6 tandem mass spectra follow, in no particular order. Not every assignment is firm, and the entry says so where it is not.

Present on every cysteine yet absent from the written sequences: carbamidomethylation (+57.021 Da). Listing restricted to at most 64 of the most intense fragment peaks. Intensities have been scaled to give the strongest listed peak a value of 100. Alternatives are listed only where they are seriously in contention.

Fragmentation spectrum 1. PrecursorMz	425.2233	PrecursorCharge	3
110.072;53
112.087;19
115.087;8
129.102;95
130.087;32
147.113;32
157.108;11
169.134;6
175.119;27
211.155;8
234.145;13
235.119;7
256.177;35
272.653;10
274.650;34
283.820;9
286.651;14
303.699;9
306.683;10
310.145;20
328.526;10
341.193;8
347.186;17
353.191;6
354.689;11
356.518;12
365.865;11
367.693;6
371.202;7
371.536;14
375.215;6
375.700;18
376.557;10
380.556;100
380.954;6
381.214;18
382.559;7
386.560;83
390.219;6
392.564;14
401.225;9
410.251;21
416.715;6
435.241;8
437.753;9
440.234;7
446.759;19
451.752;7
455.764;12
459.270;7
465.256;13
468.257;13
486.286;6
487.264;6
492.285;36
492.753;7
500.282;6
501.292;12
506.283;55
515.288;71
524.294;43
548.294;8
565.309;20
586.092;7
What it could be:
1) RVPGS(ph)SGRLHK: 0.70
2) RVPGSS(ph)GRLHK: 0.30
The doubt is over which residue is modified.
Annotated peaks, taking the likeliest candidate: 147.113 is y(1), 256.177 is b(2), 410.251 is b(4), 129.102 is y(1)-H2O, 130.087 is y(1)-NH3, 390.219 is b(8)-H3PO4++, 446.759 is b(9)-H3PO4++, 515.288 is b(10)-H3PO4++, 392.564 is precursor-H3PO4+++, 110.072 is imm H, 112.087 is imm R-NH3

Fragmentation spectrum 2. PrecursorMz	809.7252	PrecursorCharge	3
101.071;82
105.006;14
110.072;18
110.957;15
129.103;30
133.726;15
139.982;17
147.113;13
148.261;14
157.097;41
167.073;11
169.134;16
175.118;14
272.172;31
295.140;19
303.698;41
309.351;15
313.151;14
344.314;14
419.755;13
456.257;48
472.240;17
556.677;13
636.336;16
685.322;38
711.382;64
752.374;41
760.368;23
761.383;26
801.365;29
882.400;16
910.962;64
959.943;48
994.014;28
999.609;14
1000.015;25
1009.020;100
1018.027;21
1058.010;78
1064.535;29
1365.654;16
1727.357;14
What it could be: not identified

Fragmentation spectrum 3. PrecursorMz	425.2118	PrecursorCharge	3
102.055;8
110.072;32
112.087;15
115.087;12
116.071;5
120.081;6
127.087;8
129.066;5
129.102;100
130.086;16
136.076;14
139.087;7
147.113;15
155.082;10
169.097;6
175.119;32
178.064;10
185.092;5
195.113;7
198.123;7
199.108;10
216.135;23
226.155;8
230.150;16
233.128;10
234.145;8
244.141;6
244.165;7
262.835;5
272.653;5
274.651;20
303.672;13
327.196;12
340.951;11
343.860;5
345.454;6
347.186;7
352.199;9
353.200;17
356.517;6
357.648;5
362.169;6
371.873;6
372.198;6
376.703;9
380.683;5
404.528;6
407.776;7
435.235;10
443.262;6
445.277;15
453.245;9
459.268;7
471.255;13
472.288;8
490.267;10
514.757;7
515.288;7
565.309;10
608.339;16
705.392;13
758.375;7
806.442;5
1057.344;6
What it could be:
1) KGPSTPYT(ph)KSK: 0.80
2) KGPSTPYTKS(ph)K: 0.15
The doubt is over which residue is modified.
Annotated peaks, taking the likeliest candidate: 147.113 is y(1), 234.145 is y(2), 471.255 is b(5), 129.102 is y(1)-H2O, 130.086 is y(1)-NH3, 216.135 is y(2)-H2O, 445.277 is y(4)-H3PO4, 608.339 is y(5)-H3PO4, 705.392 is y(6)-H3PO4, 353.200 is y(6)-H3PO4++, 806.442 is y(7)-H3PO4, 169.097 is b(2)-NH3, 352.199 is b(4)-H2O, 453.245 is b(5)-H2O, 515.288 is b(10)-H3PO4++, 443.262 is a(5), 362.169 is int(TPY), 136.076 is imm Y

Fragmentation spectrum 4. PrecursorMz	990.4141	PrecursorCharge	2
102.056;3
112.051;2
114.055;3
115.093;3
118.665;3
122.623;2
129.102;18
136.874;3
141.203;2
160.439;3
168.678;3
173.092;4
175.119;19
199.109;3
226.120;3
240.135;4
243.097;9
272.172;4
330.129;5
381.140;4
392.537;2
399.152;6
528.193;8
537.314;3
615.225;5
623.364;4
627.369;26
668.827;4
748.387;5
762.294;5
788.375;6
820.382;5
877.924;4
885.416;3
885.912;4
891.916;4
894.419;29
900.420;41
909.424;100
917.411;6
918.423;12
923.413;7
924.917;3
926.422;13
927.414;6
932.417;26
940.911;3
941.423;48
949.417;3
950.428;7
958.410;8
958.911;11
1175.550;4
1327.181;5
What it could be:
1) (ac)-AESSESFTM(ox)ASS(ph)PAQRR: 0.65
2) (ac)-AESSES(ph)FTM(ox)ASSPAQRR: 0.10
3) (ac)-AESSESFTM(ox)AS(ph)SPAQRR: 0.10
The doubt is over which residue is modified.
Annotated peaks, taking the likeliest candidate: 175.119 is y(1), 627.369 is y(5), 114.055 is b(1), 243.097 is b(2), 330.129 is b(3), 668.827 is y(12)-H3PO4++, 820.382 is y(15)-H3PO4++, 399.152 is b(4)-H2O, 528.193 is b(5)-H2O, 615.225 is b(6)-H2O, 762.294 is b(7)-H2O, 941.423 is precursor-H3PO4++, 958.410 is precursor-CH4SO++, 102.056 is imm E, 958.911 is precursor-CH4SO++ isotope

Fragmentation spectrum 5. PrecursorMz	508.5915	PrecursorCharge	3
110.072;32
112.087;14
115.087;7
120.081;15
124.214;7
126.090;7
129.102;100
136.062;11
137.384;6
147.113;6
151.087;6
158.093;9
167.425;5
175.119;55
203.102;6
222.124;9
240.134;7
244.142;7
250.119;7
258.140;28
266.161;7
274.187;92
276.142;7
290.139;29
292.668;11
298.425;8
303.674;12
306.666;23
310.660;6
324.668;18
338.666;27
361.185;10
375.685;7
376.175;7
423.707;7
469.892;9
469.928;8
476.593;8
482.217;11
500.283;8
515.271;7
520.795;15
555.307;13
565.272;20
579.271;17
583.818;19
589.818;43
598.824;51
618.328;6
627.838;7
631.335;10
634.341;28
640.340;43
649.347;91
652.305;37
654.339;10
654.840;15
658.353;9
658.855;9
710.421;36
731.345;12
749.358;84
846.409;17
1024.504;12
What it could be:
1) KTSS(ph)SSRPLPEVR: 0.85
2) KTS(ph)SSSRPLPEVR: 0.10
The doubt is over which residue is modified.
Annotated peaks, taking the likeliest candidate: 175.119 is y(1), 274.187 is y(2), 500.283 is y(4), 710.421 is y(6), 520.795 is y(9)++, 158.093 is y(1)-NH3, 555.307 is y(10)-H3PO4++, 598.824 is y(11)-H3PO4++, 649.347 is y(12)-H3PO4++, 112.087 is imm R-NH3

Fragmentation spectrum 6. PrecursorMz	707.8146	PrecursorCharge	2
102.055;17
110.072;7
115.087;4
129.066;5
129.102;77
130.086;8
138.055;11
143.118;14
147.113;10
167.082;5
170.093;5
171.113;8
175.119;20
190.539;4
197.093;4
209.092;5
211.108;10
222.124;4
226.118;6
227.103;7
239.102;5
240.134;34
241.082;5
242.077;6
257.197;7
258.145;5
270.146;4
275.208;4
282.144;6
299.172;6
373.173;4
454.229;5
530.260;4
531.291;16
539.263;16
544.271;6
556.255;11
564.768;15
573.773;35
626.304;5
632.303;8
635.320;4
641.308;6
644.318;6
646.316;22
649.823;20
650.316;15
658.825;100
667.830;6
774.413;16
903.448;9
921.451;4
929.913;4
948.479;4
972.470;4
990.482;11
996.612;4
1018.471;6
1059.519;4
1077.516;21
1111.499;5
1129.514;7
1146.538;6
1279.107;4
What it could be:
1) GLS(ph)SSEKDNIER: 0.80
2) GLSS(ph)SEKDNIER: 0.15
The doubt is over which residue is modified.
Annotated peaks, taking the likeliest candidate: 175.119 is y(1), 531.291 is y(4), 646.316 is y(5), 774.413 is y(6), 903.448 is y(7), 990.482 is y(8), 1077.516 is y(9), 539.263 is y(9)++, 171.113 is b(2), 972.470 is y(8)-H2O, 1059.519 is y(9)-H2O, 530.260 is y(9)-H2O++, 1146.538 is y(10)-H3PO4, 573.773 is y(10)-H3PO4++, 240.134 is b(3)-H3PO4, 143.118 is a(2), 658.825 is precursor-H3PO4++, 258.145 is int(EK), 373.173 is int(EKD), 102.055 is imm E

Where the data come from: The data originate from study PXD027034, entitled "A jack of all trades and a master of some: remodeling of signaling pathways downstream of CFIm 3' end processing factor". The sample was prepared from Homo sapiens. Measured on Q Exactive HF.